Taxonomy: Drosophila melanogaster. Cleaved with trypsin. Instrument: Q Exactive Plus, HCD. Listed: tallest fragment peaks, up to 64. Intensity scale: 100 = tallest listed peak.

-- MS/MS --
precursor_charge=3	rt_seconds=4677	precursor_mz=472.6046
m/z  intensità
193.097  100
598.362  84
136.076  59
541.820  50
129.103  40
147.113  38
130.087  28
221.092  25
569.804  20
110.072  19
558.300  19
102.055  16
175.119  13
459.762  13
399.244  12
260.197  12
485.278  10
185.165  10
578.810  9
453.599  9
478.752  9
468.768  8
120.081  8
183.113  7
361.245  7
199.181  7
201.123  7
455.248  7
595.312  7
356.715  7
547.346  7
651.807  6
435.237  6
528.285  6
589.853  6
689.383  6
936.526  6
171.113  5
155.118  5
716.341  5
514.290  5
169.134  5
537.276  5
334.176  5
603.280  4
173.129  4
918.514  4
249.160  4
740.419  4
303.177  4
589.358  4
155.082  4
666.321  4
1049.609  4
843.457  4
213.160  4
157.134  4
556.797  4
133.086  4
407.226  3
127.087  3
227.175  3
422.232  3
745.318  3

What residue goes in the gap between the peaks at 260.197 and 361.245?
The residue matching the gap of 101.048 is threonine (T), residue mass 101.048.

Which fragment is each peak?
102.06 immonium E
110.07 immonium H
129.10 y1-H2O
130.09 y1-NH3
136.08 immonium Y
147.11 y1
173.13 int VT-CO
183.11 int VT-H2O
193.10 a2
199.18 int LI-CO
201.12 int VT
221.09 b2
227.18 int LI
260.20 y2
334.18 b3
361.25 y3
399.24 y10(3+)
407.23 y7(2+)
435.24 b7(2+)
453.60 y11(3+)
478.75 b8(2+)
485.28 y8(2+)
528.29 b9(2+)
541.82 y9(2+)
547.35 y5
569.80 b10-H2O(2+)
578.81 b10(2+)
589.36 y10-H2O(2+)
589.85 y10-NH3(2+)
598.36 y10(2+)
740.42 b6

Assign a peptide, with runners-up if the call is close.
#1 GYLIRHESVTIK, 99%